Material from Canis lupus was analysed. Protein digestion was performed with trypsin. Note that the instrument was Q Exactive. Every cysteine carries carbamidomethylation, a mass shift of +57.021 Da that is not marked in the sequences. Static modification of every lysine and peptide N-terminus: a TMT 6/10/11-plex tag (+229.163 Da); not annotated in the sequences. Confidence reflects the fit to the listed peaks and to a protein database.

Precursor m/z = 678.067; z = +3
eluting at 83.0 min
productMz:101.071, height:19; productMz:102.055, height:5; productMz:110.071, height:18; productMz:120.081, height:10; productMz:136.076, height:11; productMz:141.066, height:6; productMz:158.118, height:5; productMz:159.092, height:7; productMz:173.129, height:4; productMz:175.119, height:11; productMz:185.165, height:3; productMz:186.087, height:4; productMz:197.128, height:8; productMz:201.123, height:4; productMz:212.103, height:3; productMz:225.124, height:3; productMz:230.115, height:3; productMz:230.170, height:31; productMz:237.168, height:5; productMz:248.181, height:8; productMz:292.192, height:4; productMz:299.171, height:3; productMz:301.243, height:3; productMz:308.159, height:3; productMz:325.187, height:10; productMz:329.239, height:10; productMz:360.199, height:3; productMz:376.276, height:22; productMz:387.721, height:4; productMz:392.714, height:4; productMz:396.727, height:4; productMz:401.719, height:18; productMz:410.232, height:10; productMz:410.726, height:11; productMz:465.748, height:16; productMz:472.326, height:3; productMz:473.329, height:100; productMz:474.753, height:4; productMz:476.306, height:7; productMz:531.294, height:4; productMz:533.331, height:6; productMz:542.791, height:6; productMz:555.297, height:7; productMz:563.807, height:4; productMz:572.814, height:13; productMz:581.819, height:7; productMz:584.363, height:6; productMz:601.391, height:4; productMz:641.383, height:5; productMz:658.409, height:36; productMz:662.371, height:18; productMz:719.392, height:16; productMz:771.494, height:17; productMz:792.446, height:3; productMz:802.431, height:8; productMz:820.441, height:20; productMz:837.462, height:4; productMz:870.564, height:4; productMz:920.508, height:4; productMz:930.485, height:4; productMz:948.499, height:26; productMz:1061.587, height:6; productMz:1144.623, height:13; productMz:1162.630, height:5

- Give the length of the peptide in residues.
  Residue count: 15.

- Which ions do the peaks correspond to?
  376.276 y1 +K | 473.329 y2 +P | 237.168 y2++ | 601.391 y3 +Q | 658.409 y4 +G | 771.494 y5 +L | 870.564 y6 +V | 329.239 b1 +V | 476.306 b2 +F | 533.331 b3 +G | 662.371 b4 +E | 719.392 b5 +G | 820.441 b6 +T | 948.499 b7 +Q | 1061.587 b8 +L | 1162.630 b9 +T | 584.363 y3-NH3 | 641.383 y4-NH3 | 802.431 b6-H2O | 930.485 b7-H2O | 1144.623 b9-H2O | 301.243 a1 | 792.446 a6 | 920.508 a7 | 173.129 int. TV-CO | 186.087 int. GQ | 201.123 int. TV | 212.103 int. TQ-H2O | 230.115 int. TQ | 299.171 int. LGQ | 101.071 immonium Q | 102.055 immonium E | 120.081 immonium F | 230.170 whole tag

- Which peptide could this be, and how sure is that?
  VFGEGTQLTVLGQPK 0.99

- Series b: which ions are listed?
  b1, b2, b3, b4, b5, b6, b7, b8 and b9.

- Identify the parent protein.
  Ig-like domain-containing protein (A0A8C0PF25), residues 125 to 139; the same sequence is also encoded elsewhere (other genes: 1).

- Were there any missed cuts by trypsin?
  None present.